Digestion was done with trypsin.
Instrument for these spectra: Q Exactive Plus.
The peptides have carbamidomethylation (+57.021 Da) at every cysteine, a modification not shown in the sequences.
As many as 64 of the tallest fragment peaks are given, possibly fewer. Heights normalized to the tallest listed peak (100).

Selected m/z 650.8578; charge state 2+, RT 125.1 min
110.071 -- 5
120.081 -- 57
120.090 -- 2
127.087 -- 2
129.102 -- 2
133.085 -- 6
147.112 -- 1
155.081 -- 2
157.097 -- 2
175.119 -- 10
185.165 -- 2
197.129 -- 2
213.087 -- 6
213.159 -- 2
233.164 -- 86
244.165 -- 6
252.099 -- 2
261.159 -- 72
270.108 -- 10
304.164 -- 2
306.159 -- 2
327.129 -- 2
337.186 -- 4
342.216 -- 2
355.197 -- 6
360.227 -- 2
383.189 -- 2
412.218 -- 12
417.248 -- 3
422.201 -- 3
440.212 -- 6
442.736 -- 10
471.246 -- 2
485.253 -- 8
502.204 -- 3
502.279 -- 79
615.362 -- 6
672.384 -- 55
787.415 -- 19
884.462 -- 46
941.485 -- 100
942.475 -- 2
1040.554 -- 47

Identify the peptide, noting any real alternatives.
- FLVGPDGIPVMR (99%)

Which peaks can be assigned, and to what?
120.081 imm F | 127.087 internal-GP-CO | 129.102 internal-VG-CO | 155.081 internal-GP | 157.097 internal-VG | 175.119 y1 | 185.165 internal-LV-CO | 197.129 internal-PV | 213.087 internal-PD | 213.159 internal-LV | 233.164 a2 | 261.159 b2 | 270.108 internal-GPD | 306.159 y2 | 327.129 internal-GPDG | 342.216 b3-H2O | 360.227 b3 | 383.189 internal-PDGI | 417.248 b4 | 442.736 y8^2 | 471.246 y9^2 | 485.253 y4-NH3 | 502.279 y4 | 615.362 y5 | 672.384 y6 | 787.415 y7 | 884.462 y8 | 941.485 y9 | 1040.554 y10

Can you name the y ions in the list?
y1, y2, y4, y5, y6, y7, y8, y9 and y10.

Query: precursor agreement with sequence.
A theoretical m/z of 650.8577 puts the error at +0.1 ppm.

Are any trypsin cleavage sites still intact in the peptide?
No, none.

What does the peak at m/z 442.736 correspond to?
Peak at m/z 442.736, assigned y8^2: the last 8 residues (PDGIPVMR), charge 2+.